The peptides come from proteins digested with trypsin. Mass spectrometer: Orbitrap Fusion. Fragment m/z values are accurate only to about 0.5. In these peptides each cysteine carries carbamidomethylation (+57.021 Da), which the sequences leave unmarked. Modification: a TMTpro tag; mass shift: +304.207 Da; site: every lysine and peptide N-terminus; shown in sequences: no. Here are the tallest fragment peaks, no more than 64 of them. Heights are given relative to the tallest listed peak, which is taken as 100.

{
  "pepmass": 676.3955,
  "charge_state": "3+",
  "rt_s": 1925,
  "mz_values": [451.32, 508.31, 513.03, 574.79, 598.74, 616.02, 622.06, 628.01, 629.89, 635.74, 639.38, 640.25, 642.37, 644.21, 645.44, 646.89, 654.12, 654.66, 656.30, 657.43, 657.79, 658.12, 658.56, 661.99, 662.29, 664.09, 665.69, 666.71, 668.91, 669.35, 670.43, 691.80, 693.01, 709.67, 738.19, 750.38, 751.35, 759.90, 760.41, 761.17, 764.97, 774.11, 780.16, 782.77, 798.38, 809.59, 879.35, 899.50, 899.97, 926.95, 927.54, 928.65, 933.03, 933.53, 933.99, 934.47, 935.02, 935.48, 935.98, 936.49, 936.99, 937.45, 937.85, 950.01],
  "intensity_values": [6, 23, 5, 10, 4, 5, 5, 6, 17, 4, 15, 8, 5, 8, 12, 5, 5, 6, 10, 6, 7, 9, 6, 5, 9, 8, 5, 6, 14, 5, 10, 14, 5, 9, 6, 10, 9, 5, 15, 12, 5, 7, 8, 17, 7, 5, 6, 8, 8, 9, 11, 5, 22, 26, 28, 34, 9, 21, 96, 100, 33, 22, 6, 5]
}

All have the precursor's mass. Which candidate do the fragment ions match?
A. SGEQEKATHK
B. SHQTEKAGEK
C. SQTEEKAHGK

C

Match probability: 0.99
Peak assignments:
y2 508.31
b8++ 760.41
y6++ 639.38
b7++ 691.80
y3 645.44
y5++ 574.79
precursor-H2O+++ 670.43
b6++ 656.30
b4 750.38
y1 451.32
b5 879.35